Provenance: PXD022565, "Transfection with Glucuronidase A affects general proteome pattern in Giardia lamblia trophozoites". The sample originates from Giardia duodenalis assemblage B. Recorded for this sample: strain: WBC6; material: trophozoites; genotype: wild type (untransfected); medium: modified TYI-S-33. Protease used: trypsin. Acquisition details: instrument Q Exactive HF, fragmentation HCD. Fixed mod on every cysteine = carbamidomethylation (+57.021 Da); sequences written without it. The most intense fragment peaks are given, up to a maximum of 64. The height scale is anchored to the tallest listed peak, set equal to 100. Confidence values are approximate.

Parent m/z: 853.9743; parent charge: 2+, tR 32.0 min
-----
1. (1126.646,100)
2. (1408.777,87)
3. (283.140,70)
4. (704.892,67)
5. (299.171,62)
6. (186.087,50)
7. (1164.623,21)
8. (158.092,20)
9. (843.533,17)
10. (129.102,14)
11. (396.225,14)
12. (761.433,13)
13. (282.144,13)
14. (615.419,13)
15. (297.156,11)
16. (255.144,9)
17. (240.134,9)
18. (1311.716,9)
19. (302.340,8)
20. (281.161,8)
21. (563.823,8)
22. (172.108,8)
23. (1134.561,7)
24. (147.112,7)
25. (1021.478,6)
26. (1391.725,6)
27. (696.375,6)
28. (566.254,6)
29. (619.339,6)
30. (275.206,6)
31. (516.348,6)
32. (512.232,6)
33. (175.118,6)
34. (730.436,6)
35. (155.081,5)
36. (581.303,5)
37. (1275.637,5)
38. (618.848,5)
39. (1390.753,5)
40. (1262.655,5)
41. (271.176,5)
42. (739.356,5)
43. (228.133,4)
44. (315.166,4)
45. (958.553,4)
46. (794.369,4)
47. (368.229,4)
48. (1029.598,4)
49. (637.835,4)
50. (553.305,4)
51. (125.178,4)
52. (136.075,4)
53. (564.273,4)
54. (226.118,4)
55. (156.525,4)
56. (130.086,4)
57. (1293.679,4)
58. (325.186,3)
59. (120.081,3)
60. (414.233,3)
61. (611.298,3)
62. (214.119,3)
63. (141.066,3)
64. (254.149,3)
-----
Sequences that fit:
1. NALPGQPADIDVQIKK (very high)
PTMs: none; Chemical formula: C75H127N21O24; Mass error: -1.3 ppm; Matched intensity: 82%; Cleavages seen: 12 of 15; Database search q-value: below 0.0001
Ions assigned: y1-H2O = 129.10; y1-NH3 = 130.09; y1 = 147.11; int. PG = 155.08; a2 = 158.09; b2 = 186.09; int. QP = 226.12; int. VQ = 228.13; a3 = 271.18; y2 = 275.21; b3-H2O = 281.16; b3-NH3 = 282.14; int. PGQ = 283.14; int. QPA = 297.16; b3 = 299.17; a4 = 368.23; b4 = 396.23; int. PADID = 512.23; y4 = 516.35; a6 = 553.31; y10^2+ = 563.82; b6-NH3 = 564.27; int. PGQPAD = 566.25; b6 = 581.30; y5 = 615.42; y11-H2O^2+ = 618.85; y11-NH3^2+ = 619.34; y13-NH3^2+ = 696.38; y13^2+ = 704.89; y6 = 730.44; y14^2+ = 761.43; y7 = 843.53; y8 = 958.55; y9 = 1029.60; y10 = 1126.65; y12 = 1311.72; y13-H2O = 1390.75; y13 = 1408.78